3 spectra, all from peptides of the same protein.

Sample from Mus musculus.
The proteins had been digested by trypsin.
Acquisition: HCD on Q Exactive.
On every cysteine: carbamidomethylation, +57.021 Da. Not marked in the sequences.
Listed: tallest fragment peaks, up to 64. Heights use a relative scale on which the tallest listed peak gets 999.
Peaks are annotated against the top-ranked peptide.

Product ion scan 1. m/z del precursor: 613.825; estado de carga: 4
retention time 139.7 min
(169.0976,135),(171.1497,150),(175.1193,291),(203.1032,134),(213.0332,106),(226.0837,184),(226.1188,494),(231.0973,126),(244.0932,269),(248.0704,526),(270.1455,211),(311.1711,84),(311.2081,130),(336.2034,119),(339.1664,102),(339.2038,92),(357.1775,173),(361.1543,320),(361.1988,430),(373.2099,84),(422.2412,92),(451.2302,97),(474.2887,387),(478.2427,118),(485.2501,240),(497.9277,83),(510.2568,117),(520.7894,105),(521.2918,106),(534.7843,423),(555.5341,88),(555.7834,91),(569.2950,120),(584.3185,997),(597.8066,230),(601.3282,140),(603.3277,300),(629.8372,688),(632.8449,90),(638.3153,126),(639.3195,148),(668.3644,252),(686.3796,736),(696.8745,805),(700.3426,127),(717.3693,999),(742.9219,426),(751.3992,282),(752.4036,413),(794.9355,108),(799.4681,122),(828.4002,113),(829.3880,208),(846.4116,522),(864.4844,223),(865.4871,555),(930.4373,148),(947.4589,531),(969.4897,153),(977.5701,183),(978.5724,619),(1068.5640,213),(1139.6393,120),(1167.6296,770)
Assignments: y1 (175.1193), y2 (361.1988), y3 (474.2887), y4 (603.3277), y5 (717.3693), y6 (846.4116), y7 (947.4589), b3 (336.2034), b4 (451.2302), b4 2+ (226.1188), b8 2+ (478.2427), b9 (1068.5640), b9 2+ (534.7843), b10 (1167.6296), b10 2+ (584.3185), b11 2+ (632.8449), b12 2+ (668.3644), b13 2+ (696.8745), y5-NH3 (700.3426), y6-H2O (828.4002), y6-NH3 (829.3880), y7-NH3 (930.4373), b15-H2O 2+ (794.9355), a2 (171.1497), a10 (1139.6393), internal PA (169.0976), internal TE-CO (203.1032), internal EN-H2O (226.0837), internal TE (231.0973), internal EN (244.0932), internal NEL-H2O (339.1664), internal PAGL (339.2038), internal NEL (357.1775), internal PAGLTE (569.2950)
ID: VVHDYRQGIVPAGLTENELWR
Reliability: 99%

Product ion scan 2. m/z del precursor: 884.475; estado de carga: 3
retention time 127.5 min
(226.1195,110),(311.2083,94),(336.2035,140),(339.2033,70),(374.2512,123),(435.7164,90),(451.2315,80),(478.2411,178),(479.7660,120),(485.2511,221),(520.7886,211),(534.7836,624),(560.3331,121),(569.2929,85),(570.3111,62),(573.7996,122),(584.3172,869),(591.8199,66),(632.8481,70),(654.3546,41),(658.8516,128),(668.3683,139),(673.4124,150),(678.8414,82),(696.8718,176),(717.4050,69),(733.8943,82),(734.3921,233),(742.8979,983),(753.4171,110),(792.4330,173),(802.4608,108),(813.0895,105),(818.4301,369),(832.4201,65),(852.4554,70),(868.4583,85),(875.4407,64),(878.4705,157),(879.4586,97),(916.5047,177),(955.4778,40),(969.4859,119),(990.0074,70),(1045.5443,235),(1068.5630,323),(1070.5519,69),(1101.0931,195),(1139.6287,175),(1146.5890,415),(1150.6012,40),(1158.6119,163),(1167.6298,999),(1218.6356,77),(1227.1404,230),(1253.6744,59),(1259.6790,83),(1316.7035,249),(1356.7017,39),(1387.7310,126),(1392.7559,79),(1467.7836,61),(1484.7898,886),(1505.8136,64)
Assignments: y3 (374.2512), y4 (560.3331), y5 (673.4124), y6 (802.4608), y7 (916.5047), y8 (1045.5443), y9 (1146.5890), y9 2+ (573.7996), y10 (1259.6790), y11 (1316.7035), y11 2+ (658.8516), y12 (1387.7310), y13 (1484.7898), y13 2+ (742.8979), y14 2+ (792.4330), y19 2+ (1101.0931), y20 2+ (1158.6119), y21 2+ (1227.1404), y21 3+ (818.4301), b3 (336.2035), b4 (451.2315), b4 2+ (226.1195), b8 (955.4778), b8 2+ (478.2411), b9 (1068.5630), b9 2+ (534.7836), b10 (1167.6298), b10 2+ (584.3172), b11 2+ (632.8481), b12 2+ (668.3683), b13 (1392.7559), b13 2+ (696.8718), b14 (1505.8136), b14 2+ (753.4171), b16 2+ (868.4583), b18 2+ (990.0074), y13-H2O 2+ (733.8943), y13-NH3 2+ (734.3921), y21-NH3 2+ (1218.6356), b10-NH3 (1150.6012), a10 (1139.6287), precursor-H2O 3+ (878.4705), internal PAGL (339.2033), internal PAGLTE (569.2929)
ID: VVHDYRQGIVPAGLTENELWRAK
Reliability: 99%

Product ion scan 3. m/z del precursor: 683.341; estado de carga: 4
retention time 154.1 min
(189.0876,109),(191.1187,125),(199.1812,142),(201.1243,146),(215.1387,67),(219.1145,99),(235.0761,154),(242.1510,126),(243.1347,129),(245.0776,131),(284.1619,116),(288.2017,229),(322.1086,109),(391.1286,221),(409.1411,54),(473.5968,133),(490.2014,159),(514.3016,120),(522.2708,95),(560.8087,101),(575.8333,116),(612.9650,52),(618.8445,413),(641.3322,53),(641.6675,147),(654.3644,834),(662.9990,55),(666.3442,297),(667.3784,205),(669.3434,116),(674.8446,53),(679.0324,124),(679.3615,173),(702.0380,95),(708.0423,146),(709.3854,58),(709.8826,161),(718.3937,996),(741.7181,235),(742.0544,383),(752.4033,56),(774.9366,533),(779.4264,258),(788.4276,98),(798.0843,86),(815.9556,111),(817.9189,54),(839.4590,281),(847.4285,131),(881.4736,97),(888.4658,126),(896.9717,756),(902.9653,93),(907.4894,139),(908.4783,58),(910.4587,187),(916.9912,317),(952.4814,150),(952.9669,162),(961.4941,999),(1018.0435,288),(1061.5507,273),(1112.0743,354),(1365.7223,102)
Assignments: y2 (288.2017), y4 (514.3016), y6 (752.4033), y10 2+ (618.8445), y11 2+ (654.3644), y12 2+ (718.3937), y13 2+ (774.9366), y14 2+ (839.4590), y15 2+ (896.9717), y16 2+ (961.4941), y16 3+ (641.3322), y17 2+ (1018.0435), y17 3+ (679.0324), y18 2+ (1061.5507), y18 3+ (708.0423), y19 2+ (1112.0743), y19 3+ (741.7181), b3 (322.1086), b4 (409.1411), y12-H2O 2+ (709.3854), y12-NH3 2+ (709.8826), y15-NH3 2+ (888.4658), y16-H2O 2+ (952.4814), b4-H2O (391.1286), b5-H2O (490.2014), internal TS (189.0876), internal VT (201.1243), internal LE-CO (215.1387), internal SM[Oxidation] (235.0761), internal LQ (242.1510), internal LE (243.1347), internal ED (245.0776), y17 3+ M+1 (679.3615), y19 3+ M+1 (742.0544)
ID: SSM[Oxidation]SVTSLEDELQASIQRTHPEIR
Reliability: 99%

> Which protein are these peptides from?
Sideroflexin-1 (Sfxn1, Q99JR1).

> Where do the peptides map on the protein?
VVHDYRQGIVPAGLTENELWR (50-70), VVHDYRQGIVPAGLTENELWRAK (50-72), SSMSVTSLEDELQASIQRTHPEIR (291-314).

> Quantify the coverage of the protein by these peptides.
Coverage 15% (47/322 residues).